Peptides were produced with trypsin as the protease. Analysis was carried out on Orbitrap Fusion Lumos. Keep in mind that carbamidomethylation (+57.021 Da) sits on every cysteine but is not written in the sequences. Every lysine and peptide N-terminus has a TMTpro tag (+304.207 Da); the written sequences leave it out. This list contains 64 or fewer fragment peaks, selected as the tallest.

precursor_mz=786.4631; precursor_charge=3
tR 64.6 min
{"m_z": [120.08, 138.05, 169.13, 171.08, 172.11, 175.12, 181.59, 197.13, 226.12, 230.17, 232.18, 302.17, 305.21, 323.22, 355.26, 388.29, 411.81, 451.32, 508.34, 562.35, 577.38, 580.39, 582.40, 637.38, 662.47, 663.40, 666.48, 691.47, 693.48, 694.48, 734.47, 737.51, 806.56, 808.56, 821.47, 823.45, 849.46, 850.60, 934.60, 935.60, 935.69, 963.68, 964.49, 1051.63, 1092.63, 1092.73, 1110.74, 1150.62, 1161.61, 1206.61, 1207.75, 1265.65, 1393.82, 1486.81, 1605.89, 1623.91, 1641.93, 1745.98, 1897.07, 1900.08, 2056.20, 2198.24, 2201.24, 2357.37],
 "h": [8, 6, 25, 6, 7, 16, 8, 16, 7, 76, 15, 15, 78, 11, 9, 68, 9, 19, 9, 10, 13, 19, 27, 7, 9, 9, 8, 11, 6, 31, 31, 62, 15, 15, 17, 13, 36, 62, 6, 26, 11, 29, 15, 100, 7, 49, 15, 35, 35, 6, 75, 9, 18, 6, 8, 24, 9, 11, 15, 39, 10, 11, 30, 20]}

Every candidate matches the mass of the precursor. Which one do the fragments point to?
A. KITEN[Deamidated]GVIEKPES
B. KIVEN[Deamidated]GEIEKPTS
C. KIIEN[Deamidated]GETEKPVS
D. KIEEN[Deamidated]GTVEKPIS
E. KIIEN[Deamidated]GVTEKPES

Answer C: KIIEN[Deamidated]GETEKPVS. Matched ions (b and y): 2 for A, 2 for B, 12 for C, 2 for D and 7 for E.

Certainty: 99%
Peak labels:
  302.17 y3+
  734.47 y4+
  1150.62 y8+
  1265.65 y9+
  737.51 b1+
  850.60 b2+
  963.68 b3+
  1092.73 b4+
  1207.75 b5+
  1393.82 b7+
  1623.91 b9+
  2056.20 b10+
  1605.89 b9-H2O+
  935.69 a3+
  2357.37 precursor+
  663.40 internal TEK
  305.21 whole tag